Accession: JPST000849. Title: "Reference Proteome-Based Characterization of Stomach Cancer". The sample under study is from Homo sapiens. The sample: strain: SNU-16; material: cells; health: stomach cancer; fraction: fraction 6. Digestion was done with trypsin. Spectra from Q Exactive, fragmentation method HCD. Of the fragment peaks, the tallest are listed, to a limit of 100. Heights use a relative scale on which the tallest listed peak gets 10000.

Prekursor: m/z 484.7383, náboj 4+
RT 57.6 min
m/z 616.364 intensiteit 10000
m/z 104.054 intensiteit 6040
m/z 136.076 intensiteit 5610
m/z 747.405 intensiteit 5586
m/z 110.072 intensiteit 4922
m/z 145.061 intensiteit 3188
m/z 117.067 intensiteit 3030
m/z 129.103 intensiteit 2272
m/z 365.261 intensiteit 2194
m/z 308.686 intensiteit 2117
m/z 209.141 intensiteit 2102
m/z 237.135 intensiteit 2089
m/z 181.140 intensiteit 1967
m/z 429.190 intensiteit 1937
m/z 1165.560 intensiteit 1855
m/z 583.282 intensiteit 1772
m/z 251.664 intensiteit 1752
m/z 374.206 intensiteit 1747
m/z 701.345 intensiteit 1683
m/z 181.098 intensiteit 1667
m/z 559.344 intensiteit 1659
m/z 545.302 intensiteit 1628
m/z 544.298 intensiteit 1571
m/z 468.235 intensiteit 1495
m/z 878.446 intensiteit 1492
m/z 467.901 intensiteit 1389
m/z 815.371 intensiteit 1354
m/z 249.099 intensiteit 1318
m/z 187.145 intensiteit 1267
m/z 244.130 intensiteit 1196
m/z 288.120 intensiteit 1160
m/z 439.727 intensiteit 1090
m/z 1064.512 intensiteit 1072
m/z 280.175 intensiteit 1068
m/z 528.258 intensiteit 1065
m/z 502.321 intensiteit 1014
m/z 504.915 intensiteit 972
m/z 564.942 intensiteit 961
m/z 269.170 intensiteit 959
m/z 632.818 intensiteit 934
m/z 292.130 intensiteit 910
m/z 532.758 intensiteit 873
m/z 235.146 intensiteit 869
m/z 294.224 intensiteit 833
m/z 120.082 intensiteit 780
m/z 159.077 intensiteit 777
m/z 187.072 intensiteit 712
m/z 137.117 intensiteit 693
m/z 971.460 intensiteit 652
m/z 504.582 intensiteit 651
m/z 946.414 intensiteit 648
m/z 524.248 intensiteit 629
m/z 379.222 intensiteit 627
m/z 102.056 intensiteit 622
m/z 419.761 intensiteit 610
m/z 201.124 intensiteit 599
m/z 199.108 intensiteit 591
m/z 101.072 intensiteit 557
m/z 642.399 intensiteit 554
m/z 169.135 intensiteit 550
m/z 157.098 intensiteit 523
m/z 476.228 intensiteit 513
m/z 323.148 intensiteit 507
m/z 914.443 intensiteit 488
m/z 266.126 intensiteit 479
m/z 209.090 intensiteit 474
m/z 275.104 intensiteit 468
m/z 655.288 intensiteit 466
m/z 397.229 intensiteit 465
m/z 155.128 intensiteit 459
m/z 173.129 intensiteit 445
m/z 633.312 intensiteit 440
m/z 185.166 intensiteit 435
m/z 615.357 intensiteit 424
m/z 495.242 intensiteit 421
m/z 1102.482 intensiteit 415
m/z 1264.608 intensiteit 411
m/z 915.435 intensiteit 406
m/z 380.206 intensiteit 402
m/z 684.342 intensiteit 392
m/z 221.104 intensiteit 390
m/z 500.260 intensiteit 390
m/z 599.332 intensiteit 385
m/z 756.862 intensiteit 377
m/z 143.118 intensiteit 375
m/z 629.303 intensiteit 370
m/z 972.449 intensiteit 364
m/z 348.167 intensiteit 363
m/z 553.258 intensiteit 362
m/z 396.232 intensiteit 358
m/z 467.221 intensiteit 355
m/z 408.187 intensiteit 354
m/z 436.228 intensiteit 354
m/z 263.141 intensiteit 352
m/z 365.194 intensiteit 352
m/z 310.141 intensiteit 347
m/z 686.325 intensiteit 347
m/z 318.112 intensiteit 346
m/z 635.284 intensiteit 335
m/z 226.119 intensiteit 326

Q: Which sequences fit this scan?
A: SGVYQHVTGEMMGGHAIR(+6) [very strong]

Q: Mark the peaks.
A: 181.140 is y1 | 294.224 is y2 | 365.261 is y3 | 502.321 is y4 | 251.664 is y4 2+ | 559.344 is y5 | 280.175 is y5 2+ | 616.364 is y6 | 308.686 is y6 2+ | 747.405 is y7 | 374.206 is y7 2+ | 878.446 is y8 | 439.727 is y8 2+ | 1064.512 is y10 | 532.758 is y10 2+ | 1165.560 is y11 | 583.282 is y11 2+ | 632.818 is y12 2+ | 701.345 is y13 2+ | 467.901 is y13 3+ | 564.942 is y15 3+ | 145.061 is b2 | 244.130 is b3 | 599.332 is y6-NH3 | 495.242 is y9-H2O 2+ | 524.248 is y10-NH3 2+ | 756.862 is y14-NH3 2+ | 226.119 is b3-H2O | 655.288 is b6-NH3 | 117.067 is a2 | 129.103 is int GV-CO | 157.098 is int GV | 159.077 is int TG | 173.129 is int VT-CO | 187.072 is int GE | 201.124 is int VT | 209.141 is int HV-CO | 235.146 is int VY-CO | 237.135 is int HV | 263.141 is int VY | 266.126 is int QH | 288.120 is int TGE | 292.130 is int YQ | 318.112 is int GEM | 323.148 is int GGHA | 365.194 is int QHV | 429.190 is int YQH | 528.258 is int VYQH | 101.072 is Q immonium | 102.056 is E immonium | 104.054 is M immonium | 110.072 is H immonium | 136.076 is Y immonium | 468.235 is y13 3+ 13C

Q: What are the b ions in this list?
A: b2 and b3.

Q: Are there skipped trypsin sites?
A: No.